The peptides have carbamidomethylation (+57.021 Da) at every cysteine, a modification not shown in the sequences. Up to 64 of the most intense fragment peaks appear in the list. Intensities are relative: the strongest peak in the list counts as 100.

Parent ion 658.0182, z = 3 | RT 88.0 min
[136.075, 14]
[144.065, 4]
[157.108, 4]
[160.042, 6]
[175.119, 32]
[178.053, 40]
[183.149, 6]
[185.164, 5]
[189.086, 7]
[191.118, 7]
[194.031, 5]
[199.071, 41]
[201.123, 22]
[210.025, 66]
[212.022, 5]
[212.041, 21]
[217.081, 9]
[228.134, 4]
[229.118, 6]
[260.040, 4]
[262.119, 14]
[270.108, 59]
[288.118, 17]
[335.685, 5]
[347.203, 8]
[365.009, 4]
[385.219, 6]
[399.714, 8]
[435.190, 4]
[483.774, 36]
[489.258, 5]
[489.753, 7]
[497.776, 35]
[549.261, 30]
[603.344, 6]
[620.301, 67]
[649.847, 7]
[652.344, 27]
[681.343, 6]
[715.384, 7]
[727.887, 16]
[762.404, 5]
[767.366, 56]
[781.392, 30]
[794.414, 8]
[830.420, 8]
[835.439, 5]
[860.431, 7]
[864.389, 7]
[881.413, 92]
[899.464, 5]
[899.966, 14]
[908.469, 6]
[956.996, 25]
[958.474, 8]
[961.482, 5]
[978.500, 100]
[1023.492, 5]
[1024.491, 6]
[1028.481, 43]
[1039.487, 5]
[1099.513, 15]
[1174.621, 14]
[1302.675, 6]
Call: RIDREQPVPLSYSQQR
How sure: 0.99
Modifications: none; Chemical formula: C84H138N28O27; Monoisotopic mass: 1971.0286 Da; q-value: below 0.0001; Protein match: PvdL (pvdL, Q9I157); Measured neutral mass: 1971.033 Da; Residues the ladder does not order: I2-D3, R4-E5, P7-V8, P9-Y12, S13-Q14
Ion assignments:
[136.075, 14] immonium Y
[144.065, 4] none
[157.108, 4] y1-H2O
[160.042, 6] none
[175.119, 32] y1
[178.053, 40] none
[183.149, 6] none
[185.164, 5] none
[189.086, 7] none
[191.118, 7] none
[194.031, 5] none
[199.071, 41] none
[201.123, 22] none
[210.025, 66] none
[212.022, 5] none
[212.041, 21] none
[217.081, 9] none
[228.134, 4] none
[229.118, 6] none
[260.040, 4] none
[262.119, 14] none
[270.108, 59] none
[288.118, 17] none
[335.685, 5] b5²⁺
[347.203, 8] none
[365.009, 4] none
[385.219, 6] b3
[399.714, 8] b6²⁺
[435.190, 4] none
[483.774, 36] none
[489.258, 5] b8-NH3²⁺
[489.753, 7] y8²⁺
[497.776, 35] b8²⁺
[549.261, 30] none
[603.344, 6] none
[620.301, 67] none
[649.847, 7] none
[652.344, 27] parent-NH3³⁺
[681.343, 6] none
[715.384, 7] none
[727.887, 16] b12²⁺
[762.404, 5] b13-H2O²⁺
[767.366, 56] none
[781.392, 30] b6-NH3
[794.414, 8] y13²⁺
[830.420, 8] none
[835.439, 5] b14²⁺
[860.431, 7] none
[864.389, 7] none
[881.413, 92] none
[899.464, 5] b15²⁺
[899.966, 14] none
[908.469, 6] y15²⁺
[956.996, 25] none
[958.474, 8] none
[961.482, 5] y8-NH3
[978.500, 100] y8
[1023.492, 5] none
[1024.491, 6] none
[1028.481, 43] none
[1039.487, 5] none
[1099.513, 15] none
[1174.621, 14] y10
[1302.675, 6] y11
Likely interfering peptide: DTAFNFASDATR (2+, m/z 658.30): b2 217.081, b3 288.118, y3 347.203, b4 435.190, y5 549.261, y6 620.301, y7 767.366, y8 881.413, y9 1028.481, y10 1099.513

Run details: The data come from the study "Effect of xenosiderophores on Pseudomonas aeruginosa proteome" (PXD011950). Sample organism: Pseudomonas aeruginosa PAO1. The study asks how Pseudomonas aeruginosa changes its proteome when it senses siderophores made by other microbes (xenosiderophores). PAO1 was grown under iron starvation with or without different xenosiderophores, and cell lysates were analysed by shotgun proteomics in biological triplicates. The sample: strain: PAO1; material: cell lysate; medium: iron-starvation medium. The sample was digested using trypsin. Mass spectrometer used: Q Exactive.